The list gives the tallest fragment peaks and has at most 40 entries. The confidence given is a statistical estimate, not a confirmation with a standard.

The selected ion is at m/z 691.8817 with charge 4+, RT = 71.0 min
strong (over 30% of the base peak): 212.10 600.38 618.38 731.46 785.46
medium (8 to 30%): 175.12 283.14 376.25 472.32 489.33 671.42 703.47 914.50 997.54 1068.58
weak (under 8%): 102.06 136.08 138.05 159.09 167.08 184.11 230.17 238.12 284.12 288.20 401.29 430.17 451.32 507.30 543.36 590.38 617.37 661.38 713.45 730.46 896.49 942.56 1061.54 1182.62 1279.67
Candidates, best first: {"(tmtpro)-VQELSVYEINELDRHSPK(tmtpro)": "60%"}
Peak assignments: y3-NH3 (618.38) | b6-H2O (942.56) | y1 (451.32) | b3 (661.38) | imm Y (136.08) | imm E (102.06)
Probable second peptide in the scan: (tmtpro)-AIELPNAM(ox)ENAGAALIR [z=3] - y1 (175.12) | y2 (288.20) | y3 (401.29) | y4 (472.32) | b2 (489.33) | y5 (543.36) | y6 (600.38) | y7 (671.42) | b4 (731.46) | y8 (785.46) | y9 (914.50) | y10 (1061.54)

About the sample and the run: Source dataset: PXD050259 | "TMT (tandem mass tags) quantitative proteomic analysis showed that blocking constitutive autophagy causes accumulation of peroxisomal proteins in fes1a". Organism(s): Arabidopsis thaliana. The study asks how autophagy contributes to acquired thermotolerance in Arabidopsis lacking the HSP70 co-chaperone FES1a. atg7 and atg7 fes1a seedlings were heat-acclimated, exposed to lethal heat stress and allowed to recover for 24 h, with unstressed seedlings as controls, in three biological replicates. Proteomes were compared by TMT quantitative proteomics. Recorded for this sample: material: seedlings; medium: MS solid medium. Protein cleavage by trypsin. The instrument was Q Exactive HF, and the fragmentation method was HCD.